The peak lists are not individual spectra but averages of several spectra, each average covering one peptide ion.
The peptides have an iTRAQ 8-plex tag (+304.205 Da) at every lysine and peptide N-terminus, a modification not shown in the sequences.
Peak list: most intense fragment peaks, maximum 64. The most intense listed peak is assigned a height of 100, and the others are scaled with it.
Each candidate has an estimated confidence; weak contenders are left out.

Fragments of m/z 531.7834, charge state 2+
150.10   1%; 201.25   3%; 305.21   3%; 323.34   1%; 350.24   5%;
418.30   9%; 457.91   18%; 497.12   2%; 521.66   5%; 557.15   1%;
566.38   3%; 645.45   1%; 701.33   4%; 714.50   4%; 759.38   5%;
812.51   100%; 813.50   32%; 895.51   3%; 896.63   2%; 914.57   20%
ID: GFGFVTM
Assignment confidence: 99%
Other candidates: none
Mods: only the fixed ones | Order taken from the database: F2-G3
Peak assignments:
150.10   1% "y1"; 201.25   3% "unknown"; 305.21   3% "unknown"; 323.34   1% "unknown"; 350.24   5% "y3";
418.30   9% "unknown"; 457.91   18% "unknown"; 497.12   2% "unknown"; 521.66   5% "unknown"; 557.15   1% "unknown";
566.38   3% "b3"; 645.45   1% "unknown"; 701.33   4% "y6"; 714.50   4% "unknown"; 759.38   5% "unknown";
812.51   100% "b5"; 813.50   32% "b5 iso1"; 895.51   3% "b6-H2O"; 896.63   2% "b6-H2O iso1"; 914.57   20% "unknown"

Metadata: Sample source (organism): Arabidopsis thaliana. Which fragmentation method? CID. MS2 resolution: low (0.5 m/z tolerance).